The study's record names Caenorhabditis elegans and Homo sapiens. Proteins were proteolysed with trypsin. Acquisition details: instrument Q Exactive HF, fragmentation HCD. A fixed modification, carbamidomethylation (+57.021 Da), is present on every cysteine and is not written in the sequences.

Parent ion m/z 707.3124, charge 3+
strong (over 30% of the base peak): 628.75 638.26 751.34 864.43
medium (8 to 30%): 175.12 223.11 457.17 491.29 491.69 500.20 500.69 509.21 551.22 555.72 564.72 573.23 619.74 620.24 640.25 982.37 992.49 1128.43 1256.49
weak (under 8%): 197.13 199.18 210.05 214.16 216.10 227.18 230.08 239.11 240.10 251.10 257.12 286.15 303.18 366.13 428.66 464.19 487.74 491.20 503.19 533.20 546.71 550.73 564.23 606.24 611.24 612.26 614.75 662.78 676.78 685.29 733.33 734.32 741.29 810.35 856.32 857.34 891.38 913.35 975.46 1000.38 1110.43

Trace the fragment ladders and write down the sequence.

The precursor is at m/z 707.3124, its charge is 3+, and its neutral mass is 2118.915 Da.

Reading the y ions from the C-terminus, with water plus a proton (19.018) as the start:
y1 175.12: +156.10 = R
y3 464.19: +289.07 = a gap (could be C(+57.02) + E, in either order)
y4 551.22: +87.03 = S
y5 638.26: +87.04 = S
y6 751.34: +113.08 = L/I
y7 864.43: +113.09 = L/I
y8 992.49: +128.06 = Q
Gap from the last y ion to MH+: 1127.43 = unidentified residues

In the b series, reading runs from the N-terminus and begins at a proton (1.007):
b2 251.10: +250.09 = a gap (could be S + Y, in either order)
b3 366.13: +115.03 = D
b4 503.19: +137.06 = H
b5 640.25: +137.06 = H
b6 741.29: +101.04 = T
b7 856.32: +115.03 = D
b8 913.35: +57.03 = G
b9 1000.38: +87.03 = S
b10 1128.43: +128.05 = Q
b11 1256.49: +128.06 = Q

So far the sequence reads [250.09]DHHTDGSQQLLSS[289.07]R, with masses in place of the unread parts. Read L as L or I.

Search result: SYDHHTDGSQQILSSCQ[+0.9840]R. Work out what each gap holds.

SY accounts for the 250.09 gap (calc. 250.095).
C[+57.0215]Q[+0.9840] accounts for the 289.07 gap (calc. 289.073).
Whole peptide: calculated 2118.902 Da, measured 2118.915.

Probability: 98%
Identified fragments: 175.12 is y1 | 464.19 is y3 | 551.22 is y4 | 638.26 is y5 | 751.34 is y6 | 864.43 is y7 | 992.49 is y8 | 251.10 is b2 | 366.13 is b3 | 503.19 is b4 | 640.25 is b5 | 741.29 is b6 | 856.32 is b7 | 428.66 is b7^2 | 913.35 is b8 | 457.17 is b8^2 | 1000.38 is b9 | 500.69 is b9^2 | 1128.43 is b10 | 564.72 is b10^2 | 1256.49 is b11 | 628.75 is b11^2 | 685.29 is b12^2 | 286.15 is y2-18 | 620.24 is y5-18 | 733.33 is y6-18 | 734.32 is y6-17 | 975.46 is y8-17 | 487.74 is y8-18^2 | 982.37 is b9-18 | 491.69 is b9-18^2 | 1110.43 is b10-18 | 555.72 is b10-18^2 | 619.74 is b11-18^2 | 676.78 is b12-17^2 | 223.11 is a2 | 612.26 is a5 | 199.18 is int(IL-28) | 216.10 is int(SQ) | 227.18 is int(IL) | 239.11 is int(HT) | 257.12 is int(QQ) | 491.20 is int(DHHT)